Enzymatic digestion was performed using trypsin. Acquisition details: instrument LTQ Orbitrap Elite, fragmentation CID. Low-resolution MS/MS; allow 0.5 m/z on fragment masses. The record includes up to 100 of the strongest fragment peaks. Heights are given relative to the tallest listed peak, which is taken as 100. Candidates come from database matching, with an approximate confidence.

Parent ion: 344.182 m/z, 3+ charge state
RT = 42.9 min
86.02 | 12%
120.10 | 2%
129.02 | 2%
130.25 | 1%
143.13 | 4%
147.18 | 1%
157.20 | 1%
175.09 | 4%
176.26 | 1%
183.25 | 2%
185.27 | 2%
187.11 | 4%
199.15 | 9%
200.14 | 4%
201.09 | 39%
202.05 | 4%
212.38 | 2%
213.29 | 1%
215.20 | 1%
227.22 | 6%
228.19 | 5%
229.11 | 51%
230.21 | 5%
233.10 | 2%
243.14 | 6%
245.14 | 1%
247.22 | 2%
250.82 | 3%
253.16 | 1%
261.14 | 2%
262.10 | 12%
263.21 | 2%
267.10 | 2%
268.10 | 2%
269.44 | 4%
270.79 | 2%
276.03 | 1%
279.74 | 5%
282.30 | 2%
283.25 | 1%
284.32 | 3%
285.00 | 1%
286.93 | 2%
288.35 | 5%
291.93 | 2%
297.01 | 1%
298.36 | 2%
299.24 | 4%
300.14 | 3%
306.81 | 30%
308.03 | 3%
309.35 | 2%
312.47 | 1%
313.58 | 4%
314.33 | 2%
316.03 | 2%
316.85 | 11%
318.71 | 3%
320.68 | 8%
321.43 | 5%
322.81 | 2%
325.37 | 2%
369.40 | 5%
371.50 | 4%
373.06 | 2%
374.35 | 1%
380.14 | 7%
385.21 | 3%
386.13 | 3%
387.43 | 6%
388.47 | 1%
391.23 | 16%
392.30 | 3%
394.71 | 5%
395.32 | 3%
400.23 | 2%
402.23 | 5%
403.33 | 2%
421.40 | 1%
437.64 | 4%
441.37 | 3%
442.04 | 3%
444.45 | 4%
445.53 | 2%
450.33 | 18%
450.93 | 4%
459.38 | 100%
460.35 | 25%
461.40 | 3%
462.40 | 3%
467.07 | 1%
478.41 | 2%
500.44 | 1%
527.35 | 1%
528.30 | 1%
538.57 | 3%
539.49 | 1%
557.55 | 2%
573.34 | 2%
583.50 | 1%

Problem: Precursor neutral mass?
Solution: 1029.524 Da, where the mass equals 3 times (m/z − 1.00728).

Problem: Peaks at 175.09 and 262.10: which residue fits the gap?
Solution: Taking the difference yields 87.01, in agreement with serine (S), residue mass 87.03.

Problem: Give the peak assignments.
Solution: y1 = 175.09, y2 = 262.10, y3 = 391.23, y7(2+) = 459.38, y7(3+) = 306.81, b2 = 243.14, b3 = 380.14, b5(2+) = 320.68, y7-18(2+) = 450.33, imm L/I = 86.02, y3 iso1 = 392.30

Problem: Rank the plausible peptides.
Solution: LEHLFESR
Match probability: 99%
Other possibilities: -

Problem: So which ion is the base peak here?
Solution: The m/z 459.38 peak is y7(2+), meaning the last 7 residues (EHLFESR), charge 2+.